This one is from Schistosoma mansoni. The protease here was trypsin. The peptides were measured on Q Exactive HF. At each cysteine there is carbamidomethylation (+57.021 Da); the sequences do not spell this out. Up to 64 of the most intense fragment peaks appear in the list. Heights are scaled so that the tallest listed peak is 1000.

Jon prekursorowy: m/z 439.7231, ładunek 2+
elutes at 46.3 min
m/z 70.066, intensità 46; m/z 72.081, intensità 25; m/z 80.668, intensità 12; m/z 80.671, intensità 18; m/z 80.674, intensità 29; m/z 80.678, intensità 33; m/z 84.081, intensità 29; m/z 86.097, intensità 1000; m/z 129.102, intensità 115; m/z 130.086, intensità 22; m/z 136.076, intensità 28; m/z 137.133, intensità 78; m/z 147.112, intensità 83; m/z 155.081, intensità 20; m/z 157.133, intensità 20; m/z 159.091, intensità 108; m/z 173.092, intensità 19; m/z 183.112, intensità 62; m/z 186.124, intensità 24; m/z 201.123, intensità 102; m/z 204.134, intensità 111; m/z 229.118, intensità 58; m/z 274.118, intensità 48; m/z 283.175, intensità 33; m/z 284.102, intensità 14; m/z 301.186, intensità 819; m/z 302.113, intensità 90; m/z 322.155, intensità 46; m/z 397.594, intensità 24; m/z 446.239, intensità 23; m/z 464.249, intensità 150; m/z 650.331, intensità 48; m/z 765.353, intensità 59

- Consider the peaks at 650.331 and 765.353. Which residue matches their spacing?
  Here the gap is 115.022, a match for aspartate (D) with its residue mass of 115.027.

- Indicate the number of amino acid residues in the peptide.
  Its length is 7 residues.

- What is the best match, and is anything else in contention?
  {"IDWYPGK": "99%"}

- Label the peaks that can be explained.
  86.097: L/I immonium; 301.186: y3; 464.249: y4; 129.102: y1-H2O; 204.134: y2; 159.091: W immonium; 201.123: a2; 302.113: DW internal; 147.112: y1; 765.353: y6; 229.118: b2; 274.118: DW-CO internal; 650.331: y5; 70.066: P immonium; 283.175: y3-H2O; 84.081: K-NH3 immonium; 136.076: Y immonium; 186.124: y2-H2O; 446.239: y4-H2O; 130.086: y1-NH3; 155.081: PG internal

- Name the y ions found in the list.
  y1, y2, y3, y4, y5 and y6.

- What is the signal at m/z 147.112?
  Peak at m/z 147.112, assigned y1: the last residue (K), charge 1+.

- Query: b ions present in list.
  b2.

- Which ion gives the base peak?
  What appears at m/z 86.097 is L/I immonium, namely the immonium ion of leucine or isoleucine.